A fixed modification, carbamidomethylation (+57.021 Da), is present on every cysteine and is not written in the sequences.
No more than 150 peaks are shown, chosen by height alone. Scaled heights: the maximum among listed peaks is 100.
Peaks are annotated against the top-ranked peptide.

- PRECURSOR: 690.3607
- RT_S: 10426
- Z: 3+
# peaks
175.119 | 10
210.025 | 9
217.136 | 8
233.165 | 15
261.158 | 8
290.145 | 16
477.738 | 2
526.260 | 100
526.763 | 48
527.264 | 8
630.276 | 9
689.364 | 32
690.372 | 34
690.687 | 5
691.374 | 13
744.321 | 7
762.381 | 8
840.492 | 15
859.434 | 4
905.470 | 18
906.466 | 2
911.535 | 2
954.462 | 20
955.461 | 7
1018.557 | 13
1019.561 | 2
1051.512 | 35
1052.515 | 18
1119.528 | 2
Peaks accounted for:
  175.12 y_1
  233.17 int. LF-CO
  261.16 int. LF
  290.15 y_2
  477.74 y_8 2+
  526.26 y_9 2+
  526.76 y_9 2+ isotope
  527.26 y_9 2+ 2nd isotope
  630.28 y_5
  744.32 y_6
  905.47 b_9
  906.47 b_9 isotope
  954.46 y_8
  955.46 y_8 isotope
  1018.56 b_10
  1019.56 b_10 isotope
  1051.51 y_9
  1052.52 y_9 isotope
Best candidate: SGKLFSDIGLPPINPQDDR
Match confidence: 90%
Modified residues: none | Formula: C91H145N25O30 | Error: +0.7 ppm | Share of listed intensity explained: 72% | Bonds covered: 7 of 18 | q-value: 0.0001 | Organism: Pseudomonas putida | Residues the ladder does not order: S1-G9, P12-I13, P15-D17

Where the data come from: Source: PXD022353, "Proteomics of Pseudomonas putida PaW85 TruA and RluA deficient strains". Source species: Pseudomonas putida KT2440. Conditions of this sample: strain: PaW85 (KT2440 isogenic); material: whole cells; genotype: wild type; medium: M9 glucose + casamino acids; time: mid-log phase. Protein cleavage by trypsin. Recorded on LTQ Orbitrap XL.